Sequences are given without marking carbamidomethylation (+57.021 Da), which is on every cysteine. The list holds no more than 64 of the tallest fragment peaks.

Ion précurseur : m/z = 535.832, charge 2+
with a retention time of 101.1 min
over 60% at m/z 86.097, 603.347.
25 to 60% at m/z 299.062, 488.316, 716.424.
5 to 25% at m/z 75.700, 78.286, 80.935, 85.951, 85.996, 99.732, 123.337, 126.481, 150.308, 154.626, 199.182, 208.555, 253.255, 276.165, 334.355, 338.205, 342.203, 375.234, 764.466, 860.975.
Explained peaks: 86.10 is imm L/I, 276.17 is y2, 338.21 is b3-NH3, 375.23 is y3, 488.32 is y4, 603.35 is y5, 716.42 is y6
Best hit: QIILDLVTR
Est. probability: 0.99
Mods: none | Molecular formula: C48H87N13O14 | Theoretical neutral mass: 1069.6495 Da | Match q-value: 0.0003 | Source protein: alpha-glucosidase (SMACR_08406, A0A8S8ZKS2) | Residues: 1327-1335

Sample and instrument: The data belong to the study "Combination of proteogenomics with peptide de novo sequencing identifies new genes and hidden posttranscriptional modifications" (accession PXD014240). This sample is of Sordaria macrospora origin. The protease here was trypsin.